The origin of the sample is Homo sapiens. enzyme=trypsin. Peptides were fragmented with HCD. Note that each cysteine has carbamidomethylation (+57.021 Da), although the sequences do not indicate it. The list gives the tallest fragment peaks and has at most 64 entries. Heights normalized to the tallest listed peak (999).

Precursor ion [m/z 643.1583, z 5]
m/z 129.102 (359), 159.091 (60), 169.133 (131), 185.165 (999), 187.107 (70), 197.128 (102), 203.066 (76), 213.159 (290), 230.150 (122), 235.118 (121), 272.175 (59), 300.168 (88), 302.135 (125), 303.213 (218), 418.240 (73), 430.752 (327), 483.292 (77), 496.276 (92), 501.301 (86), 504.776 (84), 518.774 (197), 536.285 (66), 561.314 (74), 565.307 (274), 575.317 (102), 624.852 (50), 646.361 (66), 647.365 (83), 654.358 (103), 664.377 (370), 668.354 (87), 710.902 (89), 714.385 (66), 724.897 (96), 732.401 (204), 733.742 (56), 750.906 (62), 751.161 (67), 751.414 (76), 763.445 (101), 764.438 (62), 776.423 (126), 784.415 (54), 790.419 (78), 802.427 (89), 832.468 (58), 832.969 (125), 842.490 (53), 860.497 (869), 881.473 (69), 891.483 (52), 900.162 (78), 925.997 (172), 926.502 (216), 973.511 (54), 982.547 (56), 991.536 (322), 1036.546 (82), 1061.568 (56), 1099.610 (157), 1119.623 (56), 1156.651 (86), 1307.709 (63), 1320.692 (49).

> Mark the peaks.
303.213: y2, 418.240: y3, 565.307: y4, 664.377: y5, 763.445: y6, 860.497: y7, 430.752: y7²⁺, 991.536: y8, 496.276: y8²⁺, 1119.623: y9, 1307.709: y11, 654.358: y11²⁺, 710.902: y12²⁺, 776.423: y13²⁺, 832.969: y14²⁺, 925.997: y15²⁺, 982.547: y16²⁺, 1099.610: y18²⁺, 900.162: y23³⁺, 213.159: b2, 624.852: b12²⁺, 129.102: y1-H2O, 646.361: y5-H2O, 842.490: y7-H2O, 185.165: a2, 169.133: internal PV-CO, 187.107: internal VS, 197.128: internal PV, 203.066: internal SD, 230.150: internal TK, 235.118: internal PH, 272.175: internal IW-CO, 300.168: internal IW, 302.135: internal VSD, 647.365: internal PHIWL, 159.091: imm W, 926.502: y15²⁺+i

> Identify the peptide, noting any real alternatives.
LVSDVSATKIPHIWLMLSTKMPVVFDRK
Confidence: almost certain, 99%

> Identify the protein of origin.
Fibronectin type III domain-containing protein 11 (FNDC11, Q9BVV2), residues 188 to 215.

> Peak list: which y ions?
y2, y3, y4, y5, y6, y7, y8, y9, y11, y12, y13, y14, y15, y16, y18 and y23.

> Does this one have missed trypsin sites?
Cleavage did not occur after K9, K20 and R27; the total is 3.